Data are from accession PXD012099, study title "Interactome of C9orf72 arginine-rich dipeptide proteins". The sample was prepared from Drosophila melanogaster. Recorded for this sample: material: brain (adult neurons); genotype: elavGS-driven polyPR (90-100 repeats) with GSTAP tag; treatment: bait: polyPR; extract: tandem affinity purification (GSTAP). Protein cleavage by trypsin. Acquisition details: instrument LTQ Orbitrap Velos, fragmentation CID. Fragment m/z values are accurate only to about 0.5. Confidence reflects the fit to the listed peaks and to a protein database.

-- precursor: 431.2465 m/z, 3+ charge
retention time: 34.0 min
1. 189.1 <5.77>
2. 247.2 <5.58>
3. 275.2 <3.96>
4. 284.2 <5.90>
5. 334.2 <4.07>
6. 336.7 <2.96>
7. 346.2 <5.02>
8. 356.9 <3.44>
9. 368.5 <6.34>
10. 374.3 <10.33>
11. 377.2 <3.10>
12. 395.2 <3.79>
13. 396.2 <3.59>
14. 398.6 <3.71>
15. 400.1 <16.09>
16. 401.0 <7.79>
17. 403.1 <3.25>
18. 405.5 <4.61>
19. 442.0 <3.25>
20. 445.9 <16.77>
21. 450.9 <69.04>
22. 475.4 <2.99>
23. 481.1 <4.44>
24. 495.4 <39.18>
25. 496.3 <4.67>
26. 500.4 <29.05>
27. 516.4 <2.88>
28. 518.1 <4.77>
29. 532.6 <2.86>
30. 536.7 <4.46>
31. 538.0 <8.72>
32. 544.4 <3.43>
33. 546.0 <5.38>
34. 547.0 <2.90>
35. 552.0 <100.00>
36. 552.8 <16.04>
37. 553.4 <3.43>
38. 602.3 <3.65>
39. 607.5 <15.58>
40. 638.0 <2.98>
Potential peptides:
* EYVTSPIINKK [98%]
Mods: none | Chemical formula: C59H98N14O18 | Intensity explained: 30% | Backbone bonds with an ion: 4 of 10 | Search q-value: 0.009 | From protein: ATP synthase subunit O, mitochondrial (ATPsynO, Q24439) | Residues: 72-82 | Neutral mass: 1290.718 Da | Order taken from the database: E1-V3, P6-N9
Matched peaks:
- y2, 275.2
- y6 2+, 356.9
- b3-H2O, 374.3
- y7 2+, 400.1
- y8 2+, 450.9
- y9 2+ or b9-H2O 2+, 500.4